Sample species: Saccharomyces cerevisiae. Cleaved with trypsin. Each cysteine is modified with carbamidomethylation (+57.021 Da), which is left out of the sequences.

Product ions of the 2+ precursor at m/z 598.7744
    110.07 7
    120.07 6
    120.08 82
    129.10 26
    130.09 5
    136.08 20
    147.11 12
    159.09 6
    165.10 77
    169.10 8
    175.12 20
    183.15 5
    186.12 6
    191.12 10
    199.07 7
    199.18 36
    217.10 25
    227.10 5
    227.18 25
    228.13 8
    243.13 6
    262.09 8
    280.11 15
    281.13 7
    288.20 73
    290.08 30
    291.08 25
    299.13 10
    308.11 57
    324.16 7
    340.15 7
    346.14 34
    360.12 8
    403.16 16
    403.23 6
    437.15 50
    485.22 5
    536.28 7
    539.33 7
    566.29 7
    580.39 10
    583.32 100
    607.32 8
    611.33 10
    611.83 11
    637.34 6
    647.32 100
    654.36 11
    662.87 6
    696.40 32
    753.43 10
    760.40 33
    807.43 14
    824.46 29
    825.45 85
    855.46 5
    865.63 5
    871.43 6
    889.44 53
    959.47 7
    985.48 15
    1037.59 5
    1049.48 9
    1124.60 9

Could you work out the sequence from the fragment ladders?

The precursor at m/z 598.7744 with charge 2+ has a neutral mass of 1195.534 Da.

y ladder as read from the C-terminus, with water plus a proton (19.018) as the base:
y1 175.12: +156.10 = R
y2 288.20: +113.08 = L/I
y3 403.23: +115.03 = D
y5 647.32: +244.09 = a gap, perhaps M(+15.99) + P
y6 760.40: +113.08 = L/I
y7 889.44: +129.04 = E
y8 1049.48: +160.04 = C(+57.02)
From the last y ion up to MH+: 147.06 = F

b fragments, read from the N-terminus, starting with one proton (1.007):
b2 308.11: +307.10 = a gap, perhaps C(+57.02) + F
b3 437.15: +129.04 = E

Sequence with mass gaps: FCEL{244.09}DLR. I and L are not distinguished.

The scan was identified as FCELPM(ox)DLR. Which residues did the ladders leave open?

Gap 244.09 -> PM(ox) (244.088)
Total: 1195.537 Da calculated, 1195.534 Da from the precursor.

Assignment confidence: 0.99
Fragment annotation: [(120.08, "imm. F"), (175.12, "y1"), (280.11, "a2"), (288.20, "y2"), (308.11, "b2"), (324.16, "y5++"), (360.12, "internal-PM(ox)D"), (403.16, "internal-CEL"), (403.23, "y3"), (437.15, "b3"), (583.32, "y5-CH4SO"), (647.32, "y5"), (696.40, "y6-CH4SO"), (760.40, "y6"), (825.45, "y7-CH4SO"), (871.43, "y7-H2O"), (889.44, "y7"), (1049.48, "y8")]